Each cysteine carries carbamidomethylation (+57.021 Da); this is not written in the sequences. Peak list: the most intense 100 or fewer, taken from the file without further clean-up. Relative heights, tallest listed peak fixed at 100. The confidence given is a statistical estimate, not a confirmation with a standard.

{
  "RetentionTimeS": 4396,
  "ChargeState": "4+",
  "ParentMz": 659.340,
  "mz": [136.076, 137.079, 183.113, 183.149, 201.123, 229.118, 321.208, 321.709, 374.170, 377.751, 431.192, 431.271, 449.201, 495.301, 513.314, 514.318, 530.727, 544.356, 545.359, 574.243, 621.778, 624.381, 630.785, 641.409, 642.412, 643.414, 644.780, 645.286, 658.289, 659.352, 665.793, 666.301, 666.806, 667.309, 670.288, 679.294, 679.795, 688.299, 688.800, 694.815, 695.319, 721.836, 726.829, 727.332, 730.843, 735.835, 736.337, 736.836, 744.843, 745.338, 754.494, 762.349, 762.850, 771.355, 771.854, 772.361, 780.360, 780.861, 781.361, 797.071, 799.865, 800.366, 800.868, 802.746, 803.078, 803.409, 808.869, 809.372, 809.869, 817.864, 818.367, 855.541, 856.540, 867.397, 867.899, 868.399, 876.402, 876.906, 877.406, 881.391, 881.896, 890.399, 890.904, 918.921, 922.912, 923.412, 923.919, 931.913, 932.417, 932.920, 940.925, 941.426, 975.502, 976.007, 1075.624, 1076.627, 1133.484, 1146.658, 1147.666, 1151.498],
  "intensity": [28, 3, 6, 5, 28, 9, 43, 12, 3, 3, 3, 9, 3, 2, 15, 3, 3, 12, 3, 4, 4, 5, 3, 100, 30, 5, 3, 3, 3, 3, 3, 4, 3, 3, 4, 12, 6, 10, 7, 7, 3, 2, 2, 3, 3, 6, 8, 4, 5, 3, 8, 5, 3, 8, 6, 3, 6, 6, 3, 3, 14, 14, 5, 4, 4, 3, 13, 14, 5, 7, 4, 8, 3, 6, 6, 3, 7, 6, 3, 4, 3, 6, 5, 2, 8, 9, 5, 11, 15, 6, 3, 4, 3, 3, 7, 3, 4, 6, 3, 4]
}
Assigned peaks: 431.27 -> y3 | 544.36 -> y4 | 641.41 -> y5 | 321.21 -> y5(2+) | 754.49 -> y6 | 377.75 -> y6(2+) | 855.54 -> y7 | 1075.62 -> y9 | 1146.66 -> y10 | 975.50 -> y17(2+) | 802.75 -> y21(3+) | 229.12 -> b2 | 449.20 -> b4 | 1151.50 -> b10 | 644.78 -> b11(2+) | 688.30 -> b12(2+) | 744.84 -> b13(2+) | 780.36 -> b14(2+) | 808.87 -> b15(2+) | 890.40 -> b16(2+) | 940.93 -> b17(2+) | 624.38 -> y5-NH3 | 374.17 -> b3-H2O | 431.19 -> b4-H2O | 1133.48 -> b10-H2O | 679.29 -> b12-H2O(2+) | 735.84 -> b13-H2O(2+) | 771.36 -> b14-H2O(2+) | 799.87 -> b15-H2O(2+) | 881.39 -> b16-H2O(2+) | 931.91 -> b17-H2O(2+) | 201.12 -> a2 | 495.30 -> int PLQR | 136.08 -> Imm-Y | 137.08 -> Imm-Y isotope | 321.71 -> y5(2+) isotope | 545.36 -> y4 isotope | 642.41 -> y5 isotope | 643.41 -> y5 2nd isotope | 645.29 -> b11(2+) isotope | 679.80 -> b12-H2O(2+) isotope | 688.80 -> b12(2+) isotope | 736.34 -> b13-H2O(2+) isotope | 736.84 -> b13-H2O(2+) 2nd isotope | 771.85 -> b14-H2O(2+) isotope | 772.36 -> b14-H2O(2+) 2nd isotope | 780.86 -> b14(2+) isotope | 781.36 -> b14(2+) 2nd isotope | 800.37 -> b15-H2O(2+) isotope | 800.87 -> b15-H2O(2+) 2nd isotope | 803.08 -> y21(3+) isotope | 803.41 -> y21(3+) 2nd isotope | 809.37 -> b15(2+) isotope | 809.87 -> b15(2+) 2nd isotope | 856.54 -> y7 isotope | 881.90 -> b16-H2O(2+) isotope | 890.90 -> b16(2+) isotope | 932.42 -> b17-H2O(2+) isotope | 932.92 -> b17-H2O(2+) 2nd isotope | 941.43 -> b17(2+) isotope | 976.01 -> y17(2+) isotope | 1076.63 -> y9 isotope | 1147.67 -> y10 isotope
Possible sequences: {"EVYGVHSTYDHSLAGYTLPLQRK": "99%"}
Modifications: none
Matched intensity: 78%
Backbone bonds with an ion: 14 of 22
Source protein: Ataxin-2-like protein (LOC113495904, A0A7E5VQT9)
Residues: 188-210
Species: Trichoplusia ni
Residues the ladder does not order: E1-V2, Y3-G4, V5-H6, S7-D10, Q21-K23

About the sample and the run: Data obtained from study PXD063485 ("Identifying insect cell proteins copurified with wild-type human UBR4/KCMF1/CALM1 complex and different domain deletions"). The sample derives from Trichoplusia ni. Recorded for this sample: strain: High Five cells; material: purified recombinant human UBR4/KCMF1/CALM1 complex with copurified insect proteins; extract: HisTrap affinity and size-exclusion purification. Proteins were subjected to digestion with trypsin. The spectra come from Orbitrap Exploris 480, and fragmentation was by HCD.